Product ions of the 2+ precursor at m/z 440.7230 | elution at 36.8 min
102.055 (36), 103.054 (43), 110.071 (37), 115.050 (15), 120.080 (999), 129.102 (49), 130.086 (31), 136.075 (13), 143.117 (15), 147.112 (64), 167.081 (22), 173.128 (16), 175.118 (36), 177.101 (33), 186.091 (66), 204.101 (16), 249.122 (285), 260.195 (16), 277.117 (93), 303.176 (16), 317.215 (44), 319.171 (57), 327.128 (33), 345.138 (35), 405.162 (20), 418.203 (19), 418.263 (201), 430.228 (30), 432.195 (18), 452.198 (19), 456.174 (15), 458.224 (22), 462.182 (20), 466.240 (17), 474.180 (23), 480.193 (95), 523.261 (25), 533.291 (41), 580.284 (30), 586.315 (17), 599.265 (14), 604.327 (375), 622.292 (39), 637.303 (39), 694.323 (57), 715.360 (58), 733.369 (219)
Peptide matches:
  FEADTGIK (0.99)
PTMs: none; Formula: C39H61N9O14; Intensity explained: 74%; Observed mass: 879.431 Da
Interpreted peaks:
imm(F)	120.080
y6	604.327
a2	249.122
y7	733.369
y4	418.263
b2	277.117
y1	147.112
y7-H2O	715.360
y1-H2O	129.102
y3	317.215
y5	533.291
imm(E)	102.055
internal ADTG	345.138
y1-NH3	130.086
y6-H2O	586.315
y2	260.195

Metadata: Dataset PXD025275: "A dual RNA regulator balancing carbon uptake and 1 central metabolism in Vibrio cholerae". The specimen is from Vibrio cholerae O1 biovar El Tor str. N16961. Experimental condition: material: cell lysate immunoprecipitate; genotype: wild type with SPA-tagged vcdP over-expression plasmid; treatment: anti-FLAG pull-down; medium: LB; time: mid-log phase. Proteins were cut into peptides with trypsin. Spectra were recorded on Q Exactive Plus using HCD fragmentation.